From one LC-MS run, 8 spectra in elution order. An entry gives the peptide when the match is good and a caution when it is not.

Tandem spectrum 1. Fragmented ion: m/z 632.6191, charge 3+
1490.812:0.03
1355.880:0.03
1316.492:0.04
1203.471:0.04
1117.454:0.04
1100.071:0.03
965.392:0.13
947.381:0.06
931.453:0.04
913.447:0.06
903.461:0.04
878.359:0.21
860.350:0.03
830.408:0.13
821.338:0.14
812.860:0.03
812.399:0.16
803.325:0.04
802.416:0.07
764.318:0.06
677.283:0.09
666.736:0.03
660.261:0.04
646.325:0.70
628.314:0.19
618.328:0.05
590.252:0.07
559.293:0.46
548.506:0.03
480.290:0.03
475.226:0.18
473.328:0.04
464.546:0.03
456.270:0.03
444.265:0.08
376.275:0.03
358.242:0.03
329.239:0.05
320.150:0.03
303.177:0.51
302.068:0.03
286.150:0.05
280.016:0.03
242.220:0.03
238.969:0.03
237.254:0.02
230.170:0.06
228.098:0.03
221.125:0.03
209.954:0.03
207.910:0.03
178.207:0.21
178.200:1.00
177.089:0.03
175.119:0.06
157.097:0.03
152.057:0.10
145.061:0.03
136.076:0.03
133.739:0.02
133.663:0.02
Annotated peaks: 175.119 [y1 +R], 303.177 [y2 +Q], 475.226 [y4 +GD], 590.252 [y5 +D], 677.283 [y6 +S], 764.318 [y7 +S], 821.338 [y8 +G], 878.359 [y9 +G], 965.392 [y10 +S], 329.239 [b1 +(tmt)-V], 444.265 [b2 +D], 559.293 [b3 +D], 646.325 [b4 +S], 830.408 [b6 +PS], 931.453 [b7 +T], 286.150 [y2-NH3], 660.261 [y6-NH3], 803.325 [y8-H2O], 860.350 [y9-H2O], 947.381 [y10-H2O], 628.314 [b4-H2O], 812.399 [b6-H2O], 913.447 [b7-H2O], 618.328 [a4], 802.416 [a6], 903.461 [a7], 145.061 [int SG], 230.170 [intact tag]
What it could be:
- (tmt)-VDDSPSTSGGSSDGDQR (very strong, 99%)
Neutral mass: 1894.835 Da

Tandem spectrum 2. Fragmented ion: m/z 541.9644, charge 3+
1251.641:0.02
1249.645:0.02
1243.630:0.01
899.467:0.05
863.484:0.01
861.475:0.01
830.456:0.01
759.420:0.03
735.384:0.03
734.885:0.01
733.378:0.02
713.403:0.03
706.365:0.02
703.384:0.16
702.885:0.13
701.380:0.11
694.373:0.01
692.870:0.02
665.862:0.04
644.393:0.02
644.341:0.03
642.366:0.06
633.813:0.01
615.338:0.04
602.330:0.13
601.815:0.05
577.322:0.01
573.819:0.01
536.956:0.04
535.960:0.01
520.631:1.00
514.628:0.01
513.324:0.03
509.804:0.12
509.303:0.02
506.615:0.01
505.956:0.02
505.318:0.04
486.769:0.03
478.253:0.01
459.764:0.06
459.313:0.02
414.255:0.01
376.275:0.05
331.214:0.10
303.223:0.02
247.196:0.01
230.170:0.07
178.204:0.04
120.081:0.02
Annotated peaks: 376.275 [y1 +K(tmt)], 505.318 [y2 +E], 459.764 [y6²⁺], 573.819 [y8²⁺ +VE], 478.253 [b2 +(tmt)-TM(ox)], 577.322 [b3 +V], 706.365 [b4 +E], 644.393 [y3-NH3], 759.420 [y4-NH3], 830.456 [y5-NH3], 414.255 [b2-CH4SO], 513.324 [b3-CH4SO], 642.366 [b4-CH4SO], 713.403 [b5-CH4SO], 899.467 [b7-CH4SO], 303.223 [a1], 520.631 [precursor-CH4SO³⁺], 535.960 [precursor-H2O³⁺], 230.170 [intact tag]
What it could be:
- (tmt)-TM(ox)VEAADREK(tmt) (strong, 90%)
Neutral mass: 1622.871 Da

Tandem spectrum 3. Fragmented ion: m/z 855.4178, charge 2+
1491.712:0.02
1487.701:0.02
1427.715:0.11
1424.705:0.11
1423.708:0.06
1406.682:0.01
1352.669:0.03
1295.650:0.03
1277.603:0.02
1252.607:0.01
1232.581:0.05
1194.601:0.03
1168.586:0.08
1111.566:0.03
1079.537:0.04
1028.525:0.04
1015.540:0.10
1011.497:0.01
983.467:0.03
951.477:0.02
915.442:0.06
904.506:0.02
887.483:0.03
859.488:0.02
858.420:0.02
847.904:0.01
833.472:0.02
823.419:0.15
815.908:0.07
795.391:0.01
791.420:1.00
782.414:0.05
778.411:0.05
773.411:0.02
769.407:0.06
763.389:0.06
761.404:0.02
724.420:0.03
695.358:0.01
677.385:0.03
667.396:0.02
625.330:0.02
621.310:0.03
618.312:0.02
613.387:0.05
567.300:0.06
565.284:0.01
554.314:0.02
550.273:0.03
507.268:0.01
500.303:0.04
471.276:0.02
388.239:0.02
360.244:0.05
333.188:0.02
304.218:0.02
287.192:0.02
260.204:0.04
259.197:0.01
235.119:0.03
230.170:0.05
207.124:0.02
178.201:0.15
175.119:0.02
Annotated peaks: 175.119 [y1 +R], 333.188 [y3 +GT], 567.300 [y5 +PH], 695.358 [y6 +Q], 858.420 [y7 +Y], 915.442 [y8 +G], 1028.525 [y9 +I], 287.192 [b1 +(tmt)-G], 388.239 [b2 +T], 795.391 [b5 +M(ox)M(ox)I], 550.273 [y5-NH3], 1011.497 [y9-NH3], 1111.566 [y10-CH4SO], 471.276 [b3-CH4SO], 618.312 [b4-CH4SO], 951.477 [b7-CH4SO], 1079.537 [b8-CH4SO], 259.197 [a1], 360.244 [a2], 823.419 [precursor-CH4SO²⁺], 230.170 [intact tag]
What it could be:
- (tmt)-GTM(ox)M(ox)IGYQPHGTR (strong, 90%)
Neutral mass: 1708.821 Da

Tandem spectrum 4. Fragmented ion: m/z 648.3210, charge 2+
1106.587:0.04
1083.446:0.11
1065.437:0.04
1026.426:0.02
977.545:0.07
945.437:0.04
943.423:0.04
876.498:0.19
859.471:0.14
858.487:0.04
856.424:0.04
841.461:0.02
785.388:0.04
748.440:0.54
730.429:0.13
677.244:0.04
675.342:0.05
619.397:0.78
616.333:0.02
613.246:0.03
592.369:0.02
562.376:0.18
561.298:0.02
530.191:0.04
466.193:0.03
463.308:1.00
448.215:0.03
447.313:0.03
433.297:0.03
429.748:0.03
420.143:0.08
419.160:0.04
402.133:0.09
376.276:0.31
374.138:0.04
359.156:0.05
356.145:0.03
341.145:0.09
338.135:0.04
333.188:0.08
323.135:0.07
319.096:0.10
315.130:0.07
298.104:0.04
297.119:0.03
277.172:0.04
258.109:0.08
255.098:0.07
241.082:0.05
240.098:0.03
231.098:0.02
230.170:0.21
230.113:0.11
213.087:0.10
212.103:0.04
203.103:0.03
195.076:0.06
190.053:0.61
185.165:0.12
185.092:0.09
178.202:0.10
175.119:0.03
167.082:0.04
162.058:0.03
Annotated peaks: 376.276 [y1 +K(tmt)], 463.308 [y2 +S], 562.376 [y3 +V], 619.397 [y4 +G], 748.440 [y5 +E], 876.498 [y6 +Q], 977.545 [y7 +T], 1106.587 [y8 +E], 190.053 [b1 +(ac)-M(ox)], 319.096 [b2 +E], 420.143 [b3 +T], 677.244 [b5 +QE], 730.429 [y5-H2O], 858.487 [y6-H2O], 859.471 [y6-NH3], 429.748 [y6-H2O²⁺], 255.098 [b2-CH4SO], 356.145 [b3-CH4SO], 402.133 [b3-H2O], 530.191 [b4-H2O], 613.246 [b5-CH4SO], 162.058 [a1], 203.103 [int ET-CO], 212.103 [int TQ-H2O], 213.087 [int ET-H2O], 230.113 [int TQ], 231.098 [int ET], 240.098 [int QE-H2O], 258.109 [int QE], 297.119 [int QEG-H2O], 315.130 [int QEG], 341.145 [int ETQ-H2O], 359.156 [int ETQ], 230.170 [intact tag]
What it could be:
- (ac)-M(ox)ETQEGVSK(tmt) (very strong, 99%)
Neutral mass: 1294.627 Da

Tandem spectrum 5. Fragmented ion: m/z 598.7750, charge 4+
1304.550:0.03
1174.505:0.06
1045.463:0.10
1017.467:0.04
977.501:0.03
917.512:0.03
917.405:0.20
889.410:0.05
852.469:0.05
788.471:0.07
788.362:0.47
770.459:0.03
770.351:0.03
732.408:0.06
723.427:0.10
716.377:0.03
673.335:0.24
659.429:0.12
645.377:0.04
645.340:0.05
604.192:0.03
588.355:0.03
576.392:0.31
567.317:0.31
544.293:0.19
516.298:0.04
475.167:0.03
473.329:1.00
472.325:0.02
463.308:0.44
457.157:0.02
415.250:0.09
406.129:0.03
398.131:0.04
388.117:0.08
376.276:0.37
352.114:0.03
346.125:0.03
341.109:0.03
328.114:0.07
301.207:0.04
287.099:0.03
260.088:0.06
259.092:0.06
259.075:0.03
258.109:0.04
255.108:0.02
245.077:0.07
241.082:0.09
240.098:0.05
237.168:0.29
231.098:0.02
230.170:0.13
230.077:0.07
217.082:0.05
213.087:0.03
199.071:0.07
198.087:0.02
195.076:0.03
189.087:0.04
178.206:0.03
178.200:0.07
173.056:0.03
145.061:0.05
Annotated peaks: 376.276 [y1 +K(tmt)], 473.329 [y2 +P], 237.168 [y2²⁺], 588.355 [y3 +D], 645.377 [y4 +G], 732.408 [y5 +S], 301.207 [b1 +(tmt)-A], 415.250 [b2 +N], 544.293 [b3 +E], 673.335 [b4 +E], 788.362 [b5 +D], 917.405 [b6 +E], 1045.463 [b7 +Q], 1174.505 [b8 +E], 770.351 [b5-H2O], 516.298 [a3], 645.340 [a4], 889.410 [a6], 1017.467 [a7], 145.061 [int SG], 173.056 [int GD], 213.087 [int DP], 217.082 [int ED-CO], 230.077 [int GGD], 231.098 [int EE-CO], 240.098 [int EQ-H2O], 241.082 [int EE-H2O], 245.077 [int ED], 258.109 [int EQ], 259.092 [int EE], 260.088 [int SGD], 287.099 [int GGDG], 230.170 [intact tag]
What it could be:
- (tmt)-ANEEDEQEEGGDGASGDPK(tmt) (very strong, 99%)
Neutral mass: 2391.071 Da

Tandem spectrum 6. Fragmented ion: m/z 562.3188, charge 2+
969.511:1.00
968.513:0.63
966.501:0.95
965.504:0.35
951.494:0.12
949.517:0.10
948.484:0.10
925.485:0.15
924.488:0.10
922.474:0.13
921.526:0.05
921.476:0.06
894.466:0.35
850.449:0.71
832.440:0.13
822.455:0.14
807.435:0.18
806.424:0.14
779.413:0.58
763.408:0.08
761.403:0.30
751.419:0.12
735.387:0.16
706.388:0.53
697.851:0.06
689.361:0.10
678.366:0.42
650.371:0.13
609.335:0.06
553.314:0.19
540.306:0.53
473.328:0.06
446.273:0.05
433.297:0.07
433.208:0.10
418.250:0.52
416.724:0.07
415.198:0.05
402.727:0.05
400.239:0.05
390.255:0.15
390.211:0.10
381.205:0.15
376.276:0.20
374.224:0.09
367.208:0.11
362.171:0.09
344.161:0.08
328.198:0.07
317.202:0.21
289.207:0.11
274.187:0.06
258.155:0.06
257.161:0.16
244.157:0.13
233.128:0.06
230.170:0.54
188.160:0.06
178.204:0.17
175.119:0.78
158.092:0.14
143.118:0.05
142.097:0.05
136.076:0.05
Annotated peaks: 175.119 [y1 +R], 274.187 [y2 +V], 446.273 [y4 +TA], 609.335 [y5 +Y], 706.388 [y6 +P], 807.435 [y7 +T], 317.202 [b1 +(tmt)-S], 418.250 [b2 +T], 678.366 [b4 +PY], 779.413 [b5 +T], 850.449 [b6 +A], 949.517 [b7 +V], 158.092 [y1-NH3], 257.161 [y2-NH3], 328.198 [y3-NH3], 689.361 [y6-NH3], 400.239 [b2-H2O], 761.403 [b5-H2O], 832.440 [b6-H2O], 289.207 [a1], 390.255 [a2], 650.371 [a4], 751.419 [a5], 822.455 [a6], 921.526 [a7], 553.314 [precursor-H2O²⁺], 344.161 [int TPY-H2O], 362.171 [int TPY], 433.208 [int PYTA], 136.076 [imm(Y)], 230.170 [intact tag]
What it could be:
- (tmt)-STPYTAVR (very strong, 99%)
Neutral mass: 1122.623 Da

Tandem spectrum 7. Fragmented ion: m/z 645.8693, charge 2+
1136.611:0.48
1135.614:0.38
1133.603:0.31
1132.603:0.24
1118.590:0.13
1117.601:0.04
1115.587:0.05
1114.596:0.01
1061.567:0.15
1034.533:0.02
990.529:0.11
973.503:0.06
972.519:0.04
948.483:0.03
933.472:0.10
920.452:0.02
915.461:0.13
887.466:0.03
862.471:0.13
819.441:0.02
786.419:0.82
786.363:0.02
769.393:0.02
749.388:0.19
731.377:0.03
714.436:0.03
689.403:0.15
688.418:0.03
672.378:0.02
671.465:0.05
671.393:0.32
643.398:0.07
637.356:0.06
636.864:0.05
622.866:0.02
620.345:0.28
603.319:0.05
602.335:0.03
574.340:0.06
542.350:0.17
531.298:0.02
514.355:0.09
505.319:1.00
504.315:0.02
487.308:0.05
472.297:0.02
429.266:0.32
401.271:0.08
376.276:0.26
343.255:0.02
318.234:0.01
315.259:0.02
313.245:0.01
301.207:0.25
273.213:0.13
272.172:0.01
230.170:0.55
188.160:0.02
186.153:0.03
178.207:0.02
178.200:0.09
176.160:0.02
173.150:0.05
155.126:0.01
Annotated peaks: 376.276 [y1 +K(tmt)], 505.319 [y2 +E], 819.441 [y5 +AEN], 948.483 [y6 +E], 343.255 [b1 +(tmt)-I], 472.297 [b2 +E], 672.378 [b4 +AE], 786.419 [b5 +N], 915.461 [b6 +E], 487.308 [y2-H2O], 602.335 [y3-NH3], 731.377 [y4-NH3], 769.393 [b5-NH3], 315.259 [a1], 887.466 [a6], 636.864 [precursor-H2O²⁺], 637.356 [precursor-NH3²⁺], 230.170 [intact tag]
What it could be:
- (tmt)-IEAENEK(tmt) (weak, 50%)
- (tmt)-LEAENEK(tmt) (weak, 50%)
The I/L forms fit the peaks equally well.
Neutral mass: 1289.724 Da

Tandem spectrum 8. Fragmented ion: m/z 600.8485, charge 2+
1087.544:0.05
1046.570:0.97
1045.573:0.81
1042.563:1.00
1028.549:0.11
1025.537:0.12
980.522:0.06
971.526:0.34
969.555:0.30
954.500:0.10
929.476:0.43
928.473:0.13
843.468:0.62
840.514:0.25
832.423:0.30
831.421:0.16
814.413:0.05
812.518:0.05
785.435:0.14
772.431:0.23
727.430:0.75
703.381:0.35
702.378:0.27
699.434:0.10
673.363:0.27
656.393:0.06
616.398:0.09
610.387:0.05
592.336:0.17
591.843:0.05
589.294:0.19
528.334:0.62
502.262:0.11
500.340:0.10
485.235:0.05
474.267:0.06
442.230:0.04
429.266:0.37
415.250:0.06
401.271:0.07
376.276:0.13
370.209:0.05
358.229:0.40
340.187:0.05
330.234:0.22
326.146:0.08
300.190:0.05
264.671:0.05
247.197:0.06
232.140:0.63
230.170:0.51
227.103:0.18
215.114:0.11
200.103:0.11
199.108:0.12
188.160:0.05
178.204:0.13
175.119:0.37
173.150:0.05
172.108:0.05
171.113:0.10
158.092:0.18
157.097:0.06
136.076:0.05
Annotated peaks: 175.119 [y1 +R], 232.140 [y2 +G], 474.267 [y4 +LE], 673.363 [y6 +AQ], 772.431 [y7 +V], 843.468 [y8 +A], 358.229 [b1 +(tmt)-Q], 429.266 [b2 +A], 528.334 [b3 +V], 727.430 [b5 +AQ], 840.514 [b6 +L], 969.555 [b7 +E], 158.092 [y1-NH3], 215.114 [y2-NH3], 330.234 [a1], 401.271 [a2], 500.340 [a3], 699.434 [a5], 812.518 [a6], 591.843 [precursor-H2O²⁺], 592.336 [precursor-NH3²⁺], 171.113 [int AV], 172.108 [int AQ-CO], 200.103 [int AQ], 370.209 [int AVAQ], 442.230 [int AQLE], 230.170 [intact tag]
What it could be:
- (tmt)-QAVAQLEGR (very strong, 99%)
Neutral mass: 1199.682 Da

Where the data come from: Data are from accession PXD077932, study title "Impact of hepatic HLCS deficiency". Sample from Mus musculus. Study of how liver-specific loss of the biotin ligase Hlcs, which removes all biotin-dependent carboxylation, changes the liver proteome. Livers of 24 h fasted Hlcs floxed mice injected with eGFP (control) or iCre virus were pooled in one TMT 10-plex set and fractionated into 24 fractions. Sample conditions: run type: fraction series; material: liver; genotype: Hlcs floxed; time: 24 h fasted; tmt mix: eGFP-injected control and iCre-injected Hlcs liver knockout; fraction: 20. For digestion, trypsin was used. Acquisition details: instrument Orbitrap Fusion Lumos, fragmentation HCD.